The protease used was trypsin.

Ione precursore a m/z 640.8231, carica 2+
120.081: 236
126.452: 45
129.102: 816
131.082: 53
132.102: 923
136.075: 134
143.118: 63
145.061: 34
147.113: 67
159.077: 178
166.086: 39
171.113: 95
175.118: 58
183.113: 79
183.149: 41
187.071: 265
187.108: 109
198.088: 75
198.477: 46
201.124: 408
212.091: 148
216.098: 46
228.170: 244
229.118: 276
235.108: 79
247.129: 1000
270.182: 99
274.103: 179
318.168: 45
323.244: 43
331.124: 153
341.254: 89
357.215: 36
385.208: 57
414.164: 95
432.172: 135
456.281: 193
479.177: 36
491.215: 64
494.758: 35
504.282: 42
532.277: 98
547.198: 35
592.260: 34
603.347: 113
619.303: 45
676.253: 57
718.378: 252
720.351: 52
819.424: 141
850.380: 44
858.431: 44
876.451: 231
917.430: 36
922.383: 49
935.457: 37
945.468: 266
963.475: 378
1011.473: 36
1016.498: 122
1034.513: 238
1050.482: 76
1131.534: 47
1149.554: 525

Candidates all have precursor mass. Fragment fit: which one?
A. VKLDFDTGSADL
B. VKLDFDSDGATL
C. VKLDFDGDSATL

A, i.e. VKLDFDTGSADL. Matched ions (b and y): 13 for A, 7 for B and 7 for C.

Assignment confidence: 99%
Fragment ions:
120.081  imm(F)
131.082  internal-TG-28
132.102  y1
145.061  internal-GS
159.077  internal-TG
187.071  internal-AD
198.088  internal-GSA-18
216.098  internal-GSA
228.170  b2
229.118  y2-18
247.129  y2
274.103  internal-DTG
318.168  y3
323.244  b3-18
331.124  internal-GSAD
341.254  b3
357.215  internal-KLD
456.281  b4
479.177  internal-DFDT
491.215  internal-LDFD
504.282  internal-KLDF
603.347  b5
718.378  b6
819.424  b7
858.431  b8-18
876.451  b8
922.383  y9-18
945.468  b9-18
963.475  b9
1016.498  b10-18
1034.513  b10
1131.534  b11-18
1149.554  b11